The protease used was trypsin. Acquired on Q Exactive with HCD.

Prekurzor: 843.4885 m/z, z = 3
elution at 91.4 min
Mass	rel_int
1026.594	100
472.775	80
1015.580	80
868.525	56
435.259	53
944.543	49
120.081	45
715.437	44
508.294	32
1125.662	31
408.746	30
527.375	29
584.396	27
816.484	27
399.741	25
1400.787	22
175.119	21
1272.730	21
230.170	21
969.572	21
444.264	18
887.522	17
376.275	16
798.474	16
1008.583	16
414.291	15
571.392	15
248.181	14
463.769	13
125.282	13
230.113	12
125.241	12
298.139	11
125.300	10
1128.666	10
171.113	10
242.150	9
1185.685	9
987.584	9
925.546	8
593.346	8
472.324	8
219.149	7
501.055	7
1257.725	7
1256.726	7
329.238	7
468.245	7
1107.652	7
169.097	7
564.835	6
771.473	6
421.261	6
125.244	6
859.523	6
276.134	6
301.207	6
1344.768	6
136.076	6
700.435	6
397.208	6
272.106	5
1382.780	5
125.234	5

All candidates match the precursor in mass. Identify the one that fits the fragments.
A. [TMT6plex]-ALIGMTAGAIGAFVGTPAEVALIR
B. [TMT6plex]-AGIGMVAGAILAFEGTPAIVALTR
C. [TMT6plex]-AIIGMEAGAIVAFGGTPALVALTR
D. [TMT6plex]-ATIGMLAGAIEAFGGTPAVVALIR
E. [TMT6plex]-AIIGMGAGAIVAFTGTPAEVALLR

Final answer: A, [TMT6plex]-ALIGMTAGAIGAFVGTPAEVALIR. Per candidate, the matched b and y ions number 23 for A, 2 for B, 6 for C, 11 for D and 13 for E.

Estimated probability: 99%
Explained peaks: y1 at 175.119, y4 at 472.324, y5 at 571.392, y6 at 700.435, y7 at 771.473, y8 at 868.525, y9 at 969.572, y10 at 1026.594, y11 at 1125.662, y12 at 1272.730, y14 at 1400.787, b1 at 301.207, b2 at 414.291, b3 at 527.375, b4 at 584.396, b5 at 715.437, b6 at 816.484, b7 at 887.522, b8 at 944.543, b9 at 1015.580, b10 at 1128.666, b11 at 1185.685, b12 at 1256.726, y10-H2O at 1008.583, y11-H2O at 1107.652, y14-H2O at 1382.780, b6-H2O at 798.474, a7 at 859.523, a9 at 987.584, internal PA at 169.097, internal IG at 171.113, internal TAG at 230.113, internal GAI at 242.150, internal GAF at 276.134, internal PAE at 298.139, internal PAEV at 397.208, internal PAEVA at 468.245, Imm-F at 120.081, cleaved tag at 230.170, b12 13C at 1257.725